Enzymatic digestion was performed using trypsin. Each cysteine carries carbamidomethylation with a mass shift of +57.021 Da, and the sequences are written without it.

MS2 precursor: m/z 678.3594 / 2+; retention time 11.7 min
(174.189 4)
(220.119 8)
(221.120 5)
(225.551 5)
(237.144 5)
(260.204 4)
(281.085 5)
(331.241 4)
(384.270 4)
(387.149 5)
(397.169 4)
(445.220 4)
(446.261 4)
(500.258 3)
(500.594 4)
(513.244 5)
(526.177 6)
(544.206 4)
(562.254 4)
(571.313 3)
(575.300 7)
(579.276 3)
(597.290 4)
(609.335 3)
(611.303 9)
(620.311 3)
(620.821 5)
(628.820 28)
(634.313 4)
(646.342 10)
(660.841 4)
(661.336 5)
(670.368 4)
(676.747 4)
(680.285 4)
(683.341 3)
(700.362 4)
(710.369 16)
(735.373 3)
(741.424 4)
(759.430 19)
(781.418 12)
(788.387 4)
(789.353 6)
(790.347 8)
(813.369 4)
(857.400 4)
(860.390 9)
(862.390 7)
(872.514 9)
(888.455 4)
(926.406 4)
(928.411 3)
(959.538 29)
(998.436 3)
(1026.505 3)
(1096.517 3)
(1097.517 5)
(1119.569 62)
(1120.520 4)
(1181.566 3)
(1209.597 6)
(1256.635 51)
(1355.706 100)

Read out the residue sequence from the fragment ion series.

The 2+ precursor at m/z 678.3594 corresponds to a neutral mass of 1354.704 Da.

y series read C-terminus first; origin at water plus a proton (19.018):
y? 446.261: +427.243 = a gap, not read here
y? 575.300: +129.039 = E
y? 646.342: +71.042 = A
y? 759.430: +113.088 = L/I
y? 872.514: +113.084 = L/I
y? 959.538: +87.024 = S
y? 1119.569: +160.031 = C(+57.02)
y? 1256.635: +137.066 = H
Going from the last y ion to the whole peptide (MH+): 99.08 = V

Series: b; read from: N-terminus; start: a proton (1.007):
b? 397.169: +396.162 = a gap, not read here
b? 597.290: +200.121 = possibly L/I + S, or T + V (order not shown)
b? 710.369: +113.079 = L/I
b? 781.418: +71.049 = A
b? 1096.517: +315.099 = a gap, not read here
b? 1209.597: +113.080 = L/I
MH+ - H2O - last b ion: 128.10 = K

The complement of y 446.261 lies 186.06 from b 1096.517: possibly A + D, or E + G (order not shown)

That gives VHCSLLAE<gap 186.06>LK; these steps do not settle the rest. Mass does not tell L from I, so L stands for either.

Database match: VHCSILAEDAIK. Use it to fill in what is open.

186.06: DA, 186.064 by calculation
The whole peptide comes to 1354.691 Da, against 1354.704 measured.

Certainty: firm, 99%
Peak labels:
397.17	b3+
446.26	y4+
513.24	b9++
575.30	y5+
579.28	b5-H2O+
597.29	b5+
620.31	y11-NH3++
628.82	y11++
646.34	y6+
710.37	b6+
741.42	y7-H2O+
759.43	y7+
781.42	b7+
872.51	y8+
959.54	y9+
1096.52	b10+
1119.57	y10+
1209.60	b11+
1256.64	y11+
1355.71	p+